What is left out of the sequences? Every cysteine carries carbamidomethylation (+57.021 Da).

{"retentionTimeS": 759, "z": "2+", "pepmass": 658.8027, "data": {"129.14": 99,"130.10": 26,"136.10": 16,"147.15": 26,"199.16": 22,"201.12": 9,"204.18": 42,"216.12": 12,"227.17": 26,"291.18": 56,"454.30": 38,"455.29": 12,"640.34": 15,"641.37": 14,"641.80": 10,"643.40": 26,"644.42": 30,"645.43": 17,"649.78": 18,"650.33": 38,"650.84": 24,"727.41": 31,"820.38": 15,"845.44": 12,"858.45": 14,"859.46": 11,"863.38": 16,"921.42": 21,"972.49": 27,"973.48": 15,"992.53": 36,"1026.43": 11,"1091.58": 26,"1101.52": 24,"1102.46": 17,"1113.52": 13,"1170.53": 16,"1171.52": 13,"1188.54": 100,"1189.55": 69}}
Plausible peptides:
- KSENMSWYSGK	0.99
Mods: none | Monoisotopic mass: 1315.5867 Da | Explained intensity: 68% | Cleavages seen: 10 of 10 | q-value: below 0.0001 | From protein: Elongation factor 1-alpha (tuf, A9A3J8) | Protein positions: 202-212 | Species: Nitrosopumilus maritimus | Measured neutral mass: 1315.591 Da | Order not shown by the fragments: none
Peaks accounted for:
| m/z | ion |
|---|---|
| 129.14 | y1-H2O+ |
| 136.10 | imm Y |
| 147.15 | y1+ |
| 199.16 | b2-NH3+ |
| 204.18 | y2+ |
| 216.12 | b2+ |
| 291.18 | y3+ |
| 454.30 | y4+ |
| 455.29 | y4+ isotope |
| 640.34 | y5+ |
| 649.78 | parent-H2O++ |
| 727.41 | y6+ |
| 845.44 | b7-H2O+ |
| 858.45 | y7+ |
| 863.38 | b7+ |
| 972.49 | y8+ |
| 973.48 | y8+ isotope |
| 1026.43 | b8+ |
| 1101.52 | y9+ |
| 1102.46 | y9+ isotope |
| 1113.52 | b9+ |
| 1170.53 | b10+ |
| 1188.54 | y10+ |
| 1189.55 | y10+ isotope |

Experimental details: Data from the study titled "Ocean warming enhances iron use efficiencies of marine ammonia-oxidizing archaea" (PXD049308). Species of origin: Nitrosopumilus maritimus SCM1. Sample conditions: strain: SCM1; material: whole cells; medium: trace metal clean medium with 1 mM ammonia. The proteins had been digested by trypsin. MS instrument: Orbitrap Fusion. The fragment scans are low resolution (about ±0.5 m/z).